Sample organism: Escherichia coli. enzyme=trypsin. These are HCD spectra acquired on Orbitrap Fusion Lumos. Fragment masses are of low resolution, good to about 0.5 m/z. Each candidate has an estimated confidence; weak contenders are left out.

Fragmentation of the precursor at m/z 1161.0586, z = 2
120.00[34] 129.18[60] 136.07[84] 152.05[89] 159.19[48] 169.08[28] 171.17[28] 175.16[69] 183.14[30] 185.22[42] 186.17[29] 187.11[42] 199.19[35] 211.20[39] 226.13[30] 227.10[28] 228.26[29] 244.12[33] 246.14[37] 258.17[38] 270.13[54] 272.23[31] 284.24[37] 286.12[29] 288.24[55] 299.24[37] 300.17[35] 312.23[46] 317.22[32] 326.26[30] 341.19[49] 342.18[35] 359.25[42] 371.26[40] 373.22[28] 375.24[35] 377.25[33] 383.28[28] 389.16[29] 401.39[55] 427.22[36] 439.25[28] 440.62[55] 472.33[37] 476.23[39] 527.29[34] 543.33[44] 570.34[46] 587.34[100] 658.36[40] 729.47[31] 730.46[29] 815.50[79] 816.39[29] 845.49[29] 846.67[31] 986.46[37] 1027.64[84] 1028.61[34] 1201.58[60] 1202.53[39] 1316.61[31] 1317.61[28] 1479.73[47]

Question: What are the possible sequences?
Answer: ADTALWALYDSQGNPMPLMAR
Reliability: 0.99

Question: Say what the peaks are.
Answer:
mz,ion
136.07,immonium Y
169.08,b2-H2O
175.16,y1
187.11,b2
228.26,y2-H2O
246.14,y2
270.13,b3-H2O
288.24,b3
341.19,b4-H2O
359.25,b4 or y3-H2O
377.25,y3
472.33,b5 or y4-H2O
587.34,y5
658.36,b6
729.47,b7
815.50,y7
816.39,y7 isotope
986.46,y9
1201.58,y11
1202.53,y11 isotope
1316.61,y12
1479.73,y13

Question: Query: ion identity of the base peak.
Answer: m/z: 587.34 | Ion: y5 | Description: the last 5 residues (PLMAR), charge 1+

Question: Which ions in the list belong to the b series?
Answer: b2, b3, b6 and b7.

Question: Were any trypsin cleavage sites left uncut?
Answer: Count: 0.

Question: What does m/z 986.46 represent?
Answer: The signal at m/z 986.46 corresponds to y9, namely the last 9 residues (GNPMPLMAR), charge 1+.